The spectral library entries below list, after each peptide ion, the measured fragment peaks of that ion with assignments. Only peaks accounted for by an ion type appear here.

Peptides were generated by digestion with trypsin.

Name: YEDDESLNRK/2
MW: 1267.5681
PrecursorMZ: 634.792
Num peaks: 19
102.0555 4 imm(E)
129.1021 7 y1-H2O
130.0858 4 y1-NH3
136.0758 100 imm(Y)
147.1132 4 y1
245.0757 4 internal ED
265.1180 67 a2
293.1139 30 b2
408.1382 7 b3
417.2559 6 y3
431.2213 4 y7²⁺
488.7374 17 y8²⁺
544.2527 9 y9-H2O²⁺
553.2557 7 y9²⁺
617.3698 22 y5
746.4143 9 y6
861.4333 8 y7
976.4761 41 y8
1105.5043 5 y9
P(correct): 99%